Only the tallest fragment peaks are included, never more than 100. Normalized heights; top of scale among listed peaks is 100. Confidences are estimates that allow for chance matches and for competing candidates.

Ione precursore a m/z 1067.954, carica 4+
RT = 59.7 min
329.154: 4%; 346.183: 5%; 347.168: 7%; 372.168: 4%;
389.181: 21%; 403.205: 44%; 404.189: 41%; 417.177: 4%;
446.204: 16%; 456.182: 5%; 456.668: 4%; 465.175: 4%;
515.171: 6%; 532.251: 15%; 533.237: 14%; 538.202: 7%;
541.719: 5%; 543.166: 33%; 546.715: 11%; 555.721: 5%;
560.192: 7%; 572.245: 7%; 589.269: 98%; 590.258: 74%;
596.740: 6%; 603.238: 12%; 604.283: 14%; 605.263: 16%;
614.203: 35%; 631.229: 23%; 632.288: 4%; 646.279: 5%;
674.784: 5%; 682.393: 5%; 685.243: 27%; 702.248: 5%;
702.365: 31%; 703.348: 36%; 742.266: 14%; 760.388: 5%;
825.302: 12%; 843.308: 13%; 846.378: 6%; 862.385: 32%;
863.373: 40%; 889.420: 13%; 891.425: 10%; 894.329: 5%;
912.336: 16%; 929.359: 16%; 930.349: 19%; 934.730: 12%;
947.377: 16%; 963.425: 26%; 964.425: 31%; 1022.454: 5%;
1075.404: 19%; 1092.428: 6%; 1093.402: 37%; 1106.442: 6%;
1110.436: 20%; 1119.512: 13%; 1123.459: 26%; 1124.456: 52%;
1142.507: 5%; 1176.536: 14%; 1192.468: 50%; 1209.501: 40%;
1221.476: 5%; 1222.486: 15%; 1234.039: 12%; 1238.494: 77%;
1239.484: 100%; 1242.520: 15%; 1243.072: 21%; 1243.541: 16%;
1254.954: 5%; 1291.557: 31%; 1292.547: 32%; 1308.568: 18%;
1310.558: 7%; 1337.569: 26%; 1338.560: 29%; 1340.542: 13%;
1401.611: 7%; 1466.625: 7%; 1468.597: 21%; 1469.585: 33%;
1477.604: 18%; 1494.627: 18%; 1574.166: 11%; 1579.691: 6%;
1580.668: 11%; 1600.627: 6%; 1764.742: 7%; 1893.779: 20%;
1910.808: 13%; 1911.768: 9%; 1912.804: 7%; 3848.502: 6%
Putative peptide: C[+57.0215]FDHAAGTSYVVGETWEKPYQGWMMVDC[+57.0215]TC[+57.0215]LGEGNGR - 99%
Intensity explained: 40%
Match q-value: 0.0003
Protein match: Fibronectin (Fn1, P11276)
Position in protein: 187-223
Peak assignments:
- y3-NH3, 329.154
- y3, 346.183
- int QGW, 372.168
- int PYQ, 389.181
- y4, 403.205
- int ETW, 417.177
- int PYQG, 446.204
- b9-H2O++, 465.175
- y5, 532.251
- b10-H2O++, 546.715
- b10++, 555.721
- b4, 560.192
- y6-NH3, 572.245
- y6, 589.269
- a5, 603.238
- b11++, 605.263
- b5, 631.229
- y7, 702.365
- y8, 862.385
- b9-H2O, 929.359
- b9, 947.377
- y9, 963.425
- y9 isotope, 964.425
- b10-H2O, 1092.428
- y10-NH3, 1106.442
- b10, 1110.436
- y10, 1123.459
- b11, 1209.501
- y11-NH3, 1221.476
- b22-NH3++, 1234.039
- y11, 1238.494
- b12, 1308.568
- y12, 1337.569
- b25++, 1466.625
- y13, 1468.597
- b14, 1494.627
- b17, 1910.808

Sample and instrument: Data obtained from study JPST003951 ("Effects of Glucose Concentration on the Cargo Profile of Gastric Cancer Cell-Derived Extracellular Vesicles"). Sample species: Mus musculus. Proteolysis: trypsin. What were the spectra measured on? Q Exactive.